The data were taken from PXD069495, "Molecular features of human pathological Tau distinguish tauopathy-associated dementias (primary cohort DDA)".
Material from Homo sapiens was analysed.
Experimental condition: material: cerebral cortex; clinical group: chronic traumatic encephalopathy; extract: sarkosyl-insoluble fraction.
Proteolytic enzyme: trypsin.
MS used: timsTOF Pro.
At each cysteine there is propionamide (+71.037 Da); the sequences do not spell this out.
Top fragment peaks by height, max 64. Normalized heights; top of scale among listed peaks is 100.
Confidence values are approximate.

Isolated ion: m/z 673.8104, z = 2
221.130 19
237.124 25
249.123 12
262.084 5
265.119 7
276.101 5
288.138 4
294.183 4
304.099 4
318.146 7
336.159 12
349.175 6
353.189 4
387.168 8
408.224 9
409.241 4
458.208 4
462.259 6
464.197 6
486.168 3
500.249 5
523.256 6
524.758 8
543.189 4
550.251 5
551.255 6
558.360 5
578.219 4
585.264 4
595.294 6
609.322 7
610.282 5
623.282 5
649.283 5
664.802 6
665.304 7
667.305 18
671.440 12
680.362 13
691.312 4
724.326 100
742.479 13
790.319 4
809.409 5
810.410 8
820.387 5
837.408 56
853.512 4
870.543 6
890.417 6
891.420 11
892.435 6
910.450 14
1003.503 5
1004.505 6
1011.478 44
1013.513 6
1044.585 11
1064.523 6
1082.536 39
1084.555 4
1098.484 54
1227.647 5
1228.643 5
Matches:
#1 TFSCLGGSDNFK (confidence 99%)
Modified residues: only the fixed ones
Calculated monoisotopic mass: 1345.5973 Da
Mass error: +6.7 ppm
Share of listed intensity explained: 48%
Bonds covered: 9 of 11
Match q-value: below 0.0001
Protein match: Prostaglandin E synthase 3 (PTGES3, Q15185)
Location: 37-48
Neutral mass: 1345.606 Da
Assignments: a2 221.130, b2 249.123, internal-SC 262.084, internal-CL 288.138, y2 294.183, b3-H2O 318.146, b3 336.159, y3 408.224, y4 523.256, a5 595.294, y5 610.282, b5 623.282, p-H2O²⁺ 664.802, p-H2O²⁺ M+1 665.304, y6 667.305, y7 724.326, y8-NH3 820.387, y8 837.408, y10 1098.484